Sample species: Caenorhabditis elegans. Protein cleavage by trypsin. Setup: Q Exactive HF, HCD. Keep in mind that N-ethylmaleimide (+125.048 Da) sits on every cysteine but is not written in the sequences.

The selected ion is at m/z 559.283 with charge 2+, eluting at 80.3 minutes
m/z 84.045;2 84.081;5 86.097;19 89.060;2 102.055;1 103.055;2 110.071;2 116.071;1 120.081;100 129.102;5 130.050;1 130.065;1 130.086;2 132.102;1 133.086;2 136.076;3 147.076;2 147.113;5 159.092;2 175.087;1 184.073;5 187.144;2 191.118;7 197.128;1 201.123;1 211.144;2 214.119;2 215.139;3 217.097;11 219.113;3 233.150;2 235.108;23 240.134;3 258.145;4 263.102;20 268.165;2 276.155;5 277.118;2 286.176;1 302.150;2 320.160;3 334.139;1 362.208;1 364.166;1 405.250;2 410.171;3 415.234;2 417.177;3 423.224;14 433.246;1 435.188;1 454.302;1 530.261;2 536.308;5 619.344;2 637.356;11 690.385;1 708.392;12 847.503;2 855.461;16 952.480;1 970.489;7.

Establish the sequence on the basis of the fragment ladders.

Neutral precursor mass: 1116.551 Da, from m/z 559.283 at charge 2+.

y ions in order from the C-terminus, measured from water plus a proton (19.018):
y1 147.113: +128.095 = K
y2 276.155: +129.042 = E
y3 423.224: +147.069 = F
y4 536.308: +113.084 = L/I
y5 637.356: +101.048 = T
y6 708.392: +71.036 = A
y7 855.461: +147.069 = F
y8 970.489: +115.028 = D
Step from the final y ion to the whole peptide (MH+): 147.07 = F

b ions in order from the N-terminus, measured from a proton (1.007):
b2 263.102: +262.095 = a gap consistent with D + F, or M + M
b3 410.171: +147.069 = F

FDFATIFEK, calculated mass 1116.549 Da, is the peptide that was matched. Note that the steps do not separate L from I.

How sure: 99%
Assigned peaks:
84.045  immonium E-H2O
84.081  immonium K-NH3
86.097  immonium L/I
102.055  immonium E
120.081  immonium F
129.102  y1-H2O
130.086  y1-NH3
147.113  y1
187.144  int. TI-CO
191.118  int. FA-CO
197.128  int. TI-H2O
215.139  int. TI
219.113  int. FA
235.108  a2
258.145  y2-H2O
263.102  b2
268.165  int. ATI-H2O
276.155  y2
277.118  int. FE
286.176  int. ATI
302.150  int. FAT-H2O
320.160  int. FAT
334.139  int. DFA
362.208  int. TIF
410.171  b3
423.224  y3
433.246  int. FATI
435.188  int. DFAT
536.308  y4
619.344  y5-H2O
637.356  y5
690.385  y6-H2O
708.392  y6
855.461  y7
952.480  y8-H2O
970.489  y8